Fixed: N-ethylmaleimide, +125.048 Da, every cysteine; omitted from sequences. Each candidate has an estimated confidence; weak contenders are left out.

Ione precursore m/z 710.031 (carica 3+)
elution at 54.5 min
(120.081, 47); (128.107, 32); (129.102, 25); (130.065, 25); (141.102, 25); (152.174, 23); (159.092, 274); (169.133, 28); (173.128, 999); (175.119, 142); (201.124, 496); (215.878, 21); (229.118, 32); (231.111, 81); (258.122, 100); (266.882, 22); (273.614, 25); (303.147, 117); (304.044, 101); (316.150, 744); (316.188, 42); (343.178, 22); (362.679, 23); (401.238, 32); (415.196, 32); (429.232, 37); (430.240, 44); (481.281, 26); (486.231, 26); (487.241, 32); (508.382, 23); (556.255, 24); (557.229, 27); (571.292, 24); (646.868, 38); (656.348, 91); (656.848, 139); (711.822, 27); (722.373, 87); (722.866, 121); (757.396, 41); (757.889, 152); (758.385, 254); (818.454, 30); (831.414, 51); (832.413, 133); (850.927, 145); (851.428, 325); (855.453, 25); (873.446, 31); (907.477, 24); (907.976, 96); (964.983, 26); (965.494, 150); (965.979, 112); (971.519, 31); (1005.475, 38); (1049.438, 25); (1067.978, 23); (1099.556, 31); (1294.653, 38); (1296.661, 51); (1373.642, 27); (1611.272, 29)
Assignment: SIDLWAMPVQRPYNPNAR - very likely
Mods: none
Formula: C95H146N28O26S
Matched intensity: 54%
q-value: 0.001
Organism: Escherichia coli
Precursor neutral mass: 2127.071 Da
Order taken from the database: S1-I2, A6-M7, P8-R11, P12-Y13, N14-A17
Peak assignments:
- imm W, 159.092
- a2, 173.128
- y1, 175.119
- b2, 201.124
- internal-ID, 229.118
- internal-WA, 258.122
- b3, 316.150
- y3-NH3, 343.178
- a4, 401.238
- internal-DLW, 415.196
- b4, 429.232
- internal-DLWA, 486.231
- y5, 571.292
- y11++, 656.348
- y11++ M+1, 656.848
- y13++, 757.396
- y7, 831.414
- y11-NH3, 1294.653

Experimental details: Species sampled: Escherichia coli. Benchmarking study for the cross-linked peptide search engine pLink 2 using 15N metabolically labeled datasets. This run belongs to the E. coli disulfide (SS) dataset: periplasmic proteins from unlabeled and 15N-labeled E. coli cells mixed 1:1, used to evaluate identification precision of native disulfide cross-links. The sample: material: periplasmic proteins; medium: M9 medium; mixed: unlabeled and 15N-labeled cells; fraction: 7. Peptides were generated by digestion with trypsin. Spectra were acquired by HCD fragmentation; the instrument was Q Exactive.